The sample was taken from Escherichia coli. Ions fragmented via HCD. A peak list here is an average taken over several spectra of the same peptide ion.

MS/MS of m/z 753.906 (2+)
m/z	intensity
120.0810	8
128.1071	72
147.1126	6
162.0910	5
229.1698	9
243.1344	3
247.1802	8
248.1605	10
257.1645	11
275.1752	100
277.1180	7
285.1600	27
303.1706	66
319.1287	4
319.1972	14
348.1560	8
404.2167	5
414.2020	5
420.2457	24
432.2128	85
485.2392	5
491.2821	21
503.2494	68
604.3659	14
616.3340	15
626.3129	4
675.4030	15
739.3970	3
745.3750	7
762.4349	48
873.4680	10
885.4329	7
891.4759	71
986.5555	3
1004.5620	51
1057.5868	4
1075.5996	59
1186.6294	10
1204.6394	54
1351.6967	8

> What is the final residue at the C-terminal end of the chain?
K, lysine.

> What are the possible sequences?
[Acetyl]-IFEALESALATATK, almost certain

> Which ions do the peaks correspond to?
120.0810 → Imm-F
128.1071 → a1
147.1126 → y1
243.1344 → internal LE
248.1605 → y2
275.1752 → a2
277.1180 → internal FE
285.1600 → b2-H2O
303.1706 → b2
319.1972 → y3
348.1560 → internal FEA
404.2167 → a3
414.2020 → b3-H2O
420.2457 → y4
432.2128 → b3
485.2392 → b4-H2O
491.2821 → y5
503.2494 → b4
604.3659 → y6
616.3340 → b5
675.4030 → y7
745.3750 → b6
762.4349 → y8
873.4680 → y9-H2O
885.4329 → b8-H2O
891.4759 → y9
986.5555 → y10-H2O
1004.5620 → y10
1057.5868 → y11-H2O
1075.5996 → y11
1186.6294 → y12-H2O
1204.6394 → y12

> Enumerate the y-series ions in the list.
y1, y2, y3, y4, y5, y6, y7, y8, y9, y10, y11 and y12.

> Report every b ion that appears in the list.
b2, b3, b4, b5 and b6.

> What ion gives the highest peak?
Identity of m/z 275.1752: a2 - the first 2 residues (IF), charge 1+, minus CO.